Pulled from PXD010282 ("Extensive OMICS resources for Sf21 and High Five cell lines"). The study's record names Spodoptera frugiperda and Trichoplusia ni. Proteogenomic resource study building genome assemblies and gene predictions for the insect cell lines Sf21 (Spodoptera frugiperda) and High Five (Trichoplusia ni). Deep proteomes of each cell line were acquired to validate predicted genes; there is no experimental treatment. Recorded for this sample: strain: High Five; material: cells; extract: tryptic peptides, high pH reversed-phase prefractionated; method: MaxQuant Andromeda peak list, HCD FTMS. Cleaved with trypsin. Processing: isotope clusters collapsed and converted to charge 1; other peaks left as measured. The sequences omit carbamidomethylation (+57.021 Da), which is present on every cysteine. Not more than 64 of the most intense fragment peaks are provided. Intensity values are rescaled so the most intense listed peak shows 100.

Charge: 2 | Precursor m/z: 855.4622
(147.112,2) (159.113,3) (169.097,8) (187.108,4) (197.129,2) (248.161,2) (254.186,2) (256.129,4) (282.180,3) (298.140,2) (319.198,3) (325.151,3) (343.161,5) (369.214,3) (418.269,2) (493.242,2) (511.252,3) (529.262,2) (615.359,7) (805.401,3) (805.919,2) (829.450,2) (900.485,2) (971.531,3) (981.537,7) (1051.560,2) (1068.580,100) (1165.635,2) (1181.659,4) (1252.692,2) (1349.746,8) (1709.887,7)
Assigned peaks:
- 615.359: y5
- 829.450: y7
- 900.485: y8
- 971.531: y9
- 1068.580: y10
- 1181.659: y11
- 1252.692: y12
- 1349.746: y13
- 187.108: b2
- 529.262: b6
- 1051.560: y10-NH3
- 169.097: b2-H2O
- 256.129: b3-H2O
- 343.161: b4-H2O
- 511.252: b6-H2O
- 159.113: a2
- 282.180: internal PAI
- 369.214: internal SPAI
Plausible peptides:
* SVSSPAIPAAVDAQLQR | very high
Mods: none
Elemental formula: C73H124N22O25
Error: -0.6 ppm
Cleavages seen: 9 of 16
Protein match: DNA topoisomerase 2-binding protein 1 (LOC113492968, A0A7E5VE29)
Location: 1011-1027
Organism: Trichoplusia ni
Neutral mass: 1708.910 Da